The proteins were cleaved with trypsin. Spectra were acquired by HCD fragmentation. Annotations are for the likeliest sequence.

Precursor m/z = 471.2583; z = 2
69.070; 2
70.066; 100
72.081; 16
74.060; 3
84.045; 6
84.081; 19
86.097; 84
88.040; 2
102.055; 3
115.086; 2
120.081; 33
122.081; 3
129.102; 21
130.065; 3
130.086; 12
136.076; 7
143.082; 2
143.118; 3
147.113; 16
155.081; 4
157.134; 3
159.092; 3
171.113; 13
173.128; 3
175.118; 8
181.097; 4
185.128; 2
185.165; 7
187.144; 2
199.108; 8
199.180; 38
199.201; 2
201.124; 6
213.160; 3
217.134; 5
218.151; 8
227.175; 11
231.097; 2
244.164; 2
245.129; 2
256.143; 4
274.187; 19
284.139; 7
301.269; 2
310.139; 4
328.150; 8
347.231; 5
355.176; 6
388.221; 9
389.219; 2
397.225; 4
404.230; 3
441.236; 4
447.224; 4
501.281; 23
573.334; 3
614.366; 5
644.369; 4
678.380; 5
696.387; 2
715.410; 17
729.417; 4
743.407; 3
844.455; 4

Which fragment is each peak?
y1 (147.113), y2 (218.151), y3 (404.230), y4 (501.281), y5 (614.366), y6 (743.407), y7 (844.455), b2 (199.108), b3 (328.150), b4 (441.236), y1-H2O (129.102), y1-NH3 (130.086), y2-NH3 (201.124), b2-H2O (181.097), b3-H2O (310.139), a2 (171.113), int(TE) (231.097), int(PW-CO) (256.143), int(PW) (284.139), int(PWA) (355.176), int(IPW) (397.225), immonium P (70.066), immonium T (74.060), immonium E-H2O (84.045), immonium K-NH3 (84.081), immonium L/I (86.097), immonium E (102.055), immonium W (159.092)

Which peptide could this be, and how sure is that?
1) PTEIPWAK [very high]

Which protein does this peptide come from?
Glyceraldehyde-3-phosphate dehydrogenase (PANT1444_LOCUS10262, A0A7S0EMD8, Phaeocystis antarctica), residues 103 to 110.

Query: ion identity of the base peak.
The annotation at m/z 70.066 is immonium P, which stands for the immonium ion of proline.

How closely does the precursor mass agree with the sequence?
The theoretical m/z is 471.2582, which gives an error of +0.2 ppm.